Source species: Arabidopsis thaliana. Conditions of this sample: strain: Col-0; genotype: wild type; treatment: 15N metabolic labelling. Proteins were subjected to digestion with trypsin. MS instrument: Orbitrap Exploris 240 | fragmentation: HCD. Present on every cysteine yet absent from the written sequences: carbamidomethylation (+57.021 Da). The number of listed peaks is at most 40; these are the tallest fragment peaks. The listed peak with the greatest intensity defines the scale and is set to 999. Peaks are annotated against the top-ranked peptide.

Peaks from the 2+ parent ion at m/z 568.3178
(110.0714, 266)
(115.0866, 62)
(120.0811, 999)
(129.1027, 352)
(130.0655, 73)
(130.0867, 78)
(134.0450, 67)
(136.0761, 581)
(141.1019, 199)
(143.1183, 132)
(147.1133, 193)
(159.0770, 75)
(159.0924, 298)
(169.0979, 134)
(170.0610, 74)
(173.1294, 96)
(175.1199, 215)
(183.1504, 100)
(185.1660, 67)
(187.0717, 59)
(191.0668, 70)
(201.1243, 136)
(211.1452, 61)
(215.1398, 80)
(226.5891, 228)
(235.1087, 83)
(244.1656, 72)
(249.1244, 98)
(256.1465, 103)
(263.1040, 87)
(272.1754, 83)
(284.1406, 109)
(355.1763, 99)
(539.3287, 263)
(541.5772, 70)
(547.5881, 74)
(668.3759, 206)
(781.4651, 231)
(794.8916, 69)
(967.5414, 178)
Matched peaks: {"539.3287": "y5", "668.3759": "y6 +E", "781.4651": "y7 +L", "967.5414": "y8 +W", "169.0979": "b2 +AP", "355.1763": "b3 +W", "141.1019": "a2", "159.0924": "immonium W"}
First choice: APWLEPLRGP (prob. 80%)